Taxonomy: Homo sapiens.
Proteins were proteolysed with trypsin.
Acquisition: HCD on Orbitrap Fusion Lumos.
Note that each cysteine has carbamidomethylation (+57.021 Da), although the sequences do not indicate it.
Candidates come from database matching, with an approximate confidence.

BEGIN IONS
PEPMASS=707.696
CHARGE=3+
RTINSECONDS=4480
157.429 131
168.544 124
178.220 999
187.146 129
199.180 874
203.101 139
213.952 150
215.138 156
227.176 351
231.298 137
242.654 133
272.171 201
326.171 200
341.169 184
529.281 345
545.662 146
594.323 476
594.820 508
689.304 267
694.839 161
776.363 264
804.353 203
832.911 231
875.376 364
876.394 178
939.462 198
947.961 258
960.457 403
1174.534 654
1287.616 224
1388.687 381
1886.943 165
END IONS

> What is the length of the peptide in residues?
18 residues in total.

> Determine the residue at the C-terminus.
Lysine (K).

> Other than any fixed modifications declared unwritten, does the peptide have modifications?
Reportable modification: yes; a diglycine remnant of ubiquitin on K10.

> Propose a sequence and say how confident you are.
ILETLYTLGK(gg)ADCPPGMK (confidence 0.99)

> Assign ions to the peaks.
187.146 = internal TL-CO, 199.180 = a2, 215.138 = internal TL, 227.176 = b2, 529.281 = y5, 689.304 = y6, 694.839 = y12 2+, 776.363 = y13 2+, 804.353 = y7, 832.911 = y14 2+, 875.376 = y8, 947.961 = y16 2+, 1174.534 = y10, 1287.616 = y11, 1388.687 = y12

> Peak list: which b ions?
b2.

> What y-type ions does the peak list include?
y5, y6, y7, y8, y10, y11, y12, y13, y14 and y16.

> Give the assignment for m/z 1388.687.
That's y12 at m/z 1388.687, in other words the last 12 residues (TLGKADCPPGMK), charge 1+.

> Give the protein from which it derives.
FHF complex subunit HOOK interacting protein 2A (FHIP2A, Q5W0V3), residues 87 to 104.